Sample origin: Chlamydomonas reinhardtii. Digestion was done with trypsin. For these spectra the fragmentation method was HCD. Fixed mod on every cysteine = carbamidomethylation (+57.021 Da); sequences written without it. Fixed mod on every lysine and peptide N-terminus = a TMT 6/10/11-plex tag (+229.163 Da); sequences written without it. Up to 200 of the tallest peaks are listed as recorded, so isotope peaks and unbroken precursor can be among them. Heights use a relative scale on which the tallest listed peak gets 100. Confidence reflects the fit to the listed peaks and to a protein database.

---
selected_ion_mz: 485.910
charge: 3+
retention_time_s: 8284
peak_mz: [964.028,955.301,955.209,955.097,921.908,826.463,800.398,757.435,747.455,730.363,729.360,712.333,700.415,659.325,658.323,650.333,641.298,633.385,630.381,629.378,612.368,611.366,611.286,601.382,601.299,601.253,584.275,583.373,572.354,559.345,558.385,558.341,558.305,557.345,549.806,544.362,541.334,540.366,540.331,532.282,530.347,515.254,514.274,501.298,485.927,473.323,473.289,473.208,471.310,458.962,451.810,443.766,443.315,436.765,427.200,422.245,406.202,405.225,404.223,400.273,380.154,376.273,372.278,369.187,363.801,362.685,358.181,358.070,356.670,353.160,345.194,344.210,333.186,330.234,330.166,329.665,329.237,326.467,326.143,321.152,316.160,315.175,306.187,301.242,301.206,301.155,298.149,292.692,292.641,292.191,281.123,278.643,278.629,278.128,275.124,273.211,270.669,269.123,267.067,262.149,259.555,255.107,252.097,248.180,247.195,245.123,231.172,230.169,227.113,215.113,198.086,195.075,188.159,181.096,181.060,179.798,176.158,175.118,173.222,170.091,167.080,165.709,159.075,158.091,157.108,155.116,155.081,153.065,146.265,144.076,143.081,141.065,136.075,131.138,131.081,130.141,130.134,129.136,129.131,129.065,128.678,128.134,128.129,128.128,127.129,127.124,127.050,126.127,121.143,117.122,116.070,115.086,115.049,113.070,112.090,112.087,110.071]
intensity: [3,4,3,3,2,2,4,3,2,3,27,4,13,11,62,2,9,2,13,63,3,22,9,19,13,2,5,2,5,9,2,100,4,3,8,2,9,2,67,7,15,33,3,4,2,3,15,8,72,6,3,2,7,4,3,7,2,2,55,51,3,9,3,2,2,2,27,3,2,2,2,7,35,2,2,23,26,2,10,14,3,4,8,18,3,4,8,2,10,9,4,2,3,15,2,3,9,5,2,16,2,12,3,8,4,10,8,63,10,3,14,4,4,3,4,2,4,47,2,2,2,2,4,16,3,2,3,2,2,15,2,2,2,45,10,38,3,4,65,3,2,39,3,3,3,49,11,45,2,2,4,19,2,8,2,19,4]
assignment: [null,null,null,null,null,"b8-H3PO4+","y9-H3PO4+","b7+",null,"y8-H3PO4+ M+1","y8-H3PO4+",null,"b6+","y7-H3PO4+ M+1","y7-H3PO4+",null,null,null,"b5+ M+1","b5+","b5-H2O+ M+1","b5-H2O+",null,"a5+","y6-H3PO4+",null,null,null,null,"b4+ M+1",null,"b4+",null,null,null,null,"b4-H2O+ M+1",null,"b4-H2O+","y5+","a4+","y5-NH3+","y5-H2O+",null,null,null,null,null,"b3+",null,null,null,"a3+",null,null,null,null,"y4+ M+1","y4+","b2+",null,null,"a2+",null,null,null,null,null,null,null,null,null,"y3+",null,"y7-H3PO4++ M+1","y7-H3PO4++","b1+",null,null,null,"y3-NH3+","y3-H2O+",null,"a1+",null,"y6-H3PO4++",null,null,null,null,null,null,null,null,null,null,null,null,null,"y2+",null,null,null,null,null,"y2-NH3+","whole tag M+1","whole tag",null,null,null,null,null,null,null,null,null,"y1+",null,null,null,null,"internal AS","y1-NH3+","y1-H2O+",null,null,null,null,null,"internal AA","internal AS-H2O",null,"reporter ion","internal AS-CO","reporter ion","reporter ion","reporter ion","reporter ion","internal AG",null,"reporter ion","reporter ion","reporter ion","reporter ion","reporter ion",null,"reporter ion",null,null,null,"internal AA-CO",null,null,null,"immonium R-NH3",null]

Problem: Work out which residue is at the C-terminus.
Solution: Arginine, symbol R.

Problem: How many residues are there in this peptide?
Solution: Peptide length = 13 residues.

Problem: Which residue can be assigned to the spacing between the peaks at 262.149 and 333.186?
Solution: The distance between the peaks is 71.037, which fits the residue mass of alanine (A), 71.037.

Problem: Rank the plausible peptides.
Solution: VAASAAGS[Phospho]QAASR
Reliability: 99%

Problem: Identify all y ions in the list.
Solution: y1, y2, y3, y4 and y5.